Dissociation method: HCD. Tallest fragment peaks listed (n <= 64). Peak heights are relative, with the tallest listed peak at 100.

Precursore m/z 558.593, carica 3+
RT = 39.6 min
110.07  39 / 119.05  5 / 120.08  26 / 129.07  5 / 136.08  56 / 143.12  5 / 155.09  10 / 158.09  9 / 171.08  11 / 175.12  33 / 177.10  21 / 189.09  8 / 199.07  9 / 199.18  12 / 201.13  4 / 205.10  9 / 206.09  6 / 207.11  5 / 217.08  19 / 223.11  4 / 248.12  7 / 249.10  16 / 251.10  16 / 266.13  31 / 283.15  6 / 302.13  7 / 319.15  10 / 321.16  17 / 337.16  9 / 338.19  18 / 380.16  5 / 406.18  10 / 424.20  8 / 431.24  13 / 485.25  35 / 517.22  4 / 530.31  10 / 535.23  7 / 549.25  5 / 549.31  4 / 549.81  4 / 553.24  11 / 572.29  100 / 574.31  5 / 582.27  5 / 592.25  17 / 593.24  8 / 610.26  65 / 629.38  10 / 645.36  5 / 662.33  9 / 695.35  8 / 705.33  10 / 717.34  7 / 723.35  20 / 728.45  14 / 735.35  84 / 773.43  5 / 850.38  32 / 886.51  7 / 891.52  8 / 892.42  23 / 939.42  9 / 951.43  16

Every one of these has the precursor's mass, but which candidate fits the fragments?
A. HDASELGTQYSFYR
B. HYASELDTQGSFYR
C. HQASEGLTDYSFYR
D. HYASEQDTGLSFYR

Final answer: C, HQASEGLTDYSFYR. How many b and y ions does each candidate match? 7 for A, 4 for B, 14 for C and 4 for D.

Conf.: 0.99
Interpreted peaks:
175.12 → y1
338.19 → y2
485.25 → y3
572.29 → y4
735.35 → y5
850.38 → y6
951.43 → y7
266.13 → b2
337.16 → b3
424.20 → b4
553.24 → b5
610.26 → b6
723.35 → b7
939.42 → b9
158.09 → y1-NH3
321.16 → y2-NH3
717.34 → y5-H2O
248.12 → b2-H2O
249.10 → b2-NH3
319.15 → b3-H2O
406.18 → b4-H2O
535.23 → b5-H2O
592.25 → b6-H2O
705.33 → b7-H2O
582.27 → a6
695.35 → a7
189.09 → int SE-CO
199.07 → int SE-H2O
217.08 → int SE
223.11 → int YS-CO
251.10 → int YS
110.07 → Imm-H
120.08 → Imm-F
136.08 → Imm-Y